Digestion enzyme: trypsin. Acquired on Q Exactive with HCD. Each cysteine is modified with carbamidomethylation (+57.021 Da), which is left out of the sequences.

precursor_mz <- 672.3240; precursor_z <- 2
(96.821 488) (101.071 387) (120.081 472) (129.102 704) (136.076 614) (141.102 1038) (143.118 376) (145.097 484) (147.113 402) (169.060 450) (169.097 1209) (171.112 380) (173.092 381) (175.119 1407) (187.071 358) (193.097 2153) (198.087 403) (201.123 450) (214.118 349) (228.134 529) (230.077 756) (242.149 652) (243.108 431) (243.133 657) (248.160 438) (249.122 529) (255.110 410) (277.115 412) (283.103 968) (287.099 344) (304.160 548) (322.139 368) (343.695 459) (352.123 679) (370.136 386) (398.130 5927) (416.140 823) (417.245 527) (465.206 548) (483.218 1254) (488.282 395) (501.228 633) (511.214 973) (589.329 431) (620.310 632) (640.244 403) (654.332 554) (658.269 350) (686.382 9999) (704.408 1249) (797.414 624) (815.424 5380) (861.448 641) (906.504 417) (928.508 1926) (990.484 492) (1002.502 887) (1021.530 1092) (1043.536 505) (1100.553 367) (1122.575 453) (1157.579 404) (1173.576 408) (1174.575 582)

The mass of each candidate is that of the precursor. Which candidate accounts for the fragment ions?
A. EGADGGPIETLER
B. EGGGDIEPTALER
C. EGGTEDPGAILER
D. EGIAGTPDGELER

B, peptide EGGGDIEPTALER.

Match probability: 0.99
Labelled peaks: 145.097 internal TA-CO; 169.060 b(2)-H2O; 173.092 internal TA; 175.119 y(1); 187.071 b(2); 230.077 internal GGD; 243.133 internal IE; 283.103 b(4)-H2O; 287.099 internal GGGD; 304.160 y(2); 343.695 y(6)++; 398.130 b(5)-H2O; 416.140 b(5); 417.245 y(3); 488.282 y(4); 511.214 b(6)-H2O; 589.329 y(5); 658.269 b(7); 686.382 y(6); 797.414 y(7)-H2O; 815.424 y(7); 928.508 y(8); 1043.536 y(9); 1100.553 y(10); 1157.579 y(11)